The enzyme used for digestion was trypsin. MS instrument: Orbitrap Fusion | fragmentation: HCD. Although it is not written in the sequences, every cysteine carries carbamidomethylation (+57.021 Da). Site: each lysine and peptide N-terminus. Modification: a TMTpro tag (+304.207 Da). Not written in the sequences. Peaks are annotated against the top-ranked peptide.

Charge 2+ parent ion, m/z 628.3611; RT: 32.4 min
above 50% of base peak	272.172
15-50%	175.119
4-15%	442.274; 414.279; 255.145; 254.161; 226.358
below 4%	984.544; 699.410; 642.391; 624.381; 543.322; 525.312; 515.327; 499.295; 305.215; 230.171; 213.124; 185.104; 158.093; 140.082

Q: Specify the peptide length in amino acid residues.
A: Length: 9 residues.

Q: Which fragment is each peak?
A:
m/z 158.093: y1-NH3
m/z 175.119: y1
m/z 254.161: y2-H2O
m/z 255.145: y2-NH3
m/z 272.172: y2
m/z 305.215: cleaved tag
m/z 414.279: a1
m/z 442.274: b1
m/z 515.327: a2
m/z 525.312: b2-H2O
m/z 543.322: b2
m/z 624.381: b3-H2O
m/z 642.391: b3
m/z 699.410: b4
m/z 984.544: b7

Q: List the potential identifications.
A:
- HTVGVADPR	0.99

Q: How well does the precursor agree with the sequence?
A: The error is +5.7 ppm relative to the theoretical m/z of 628.3575.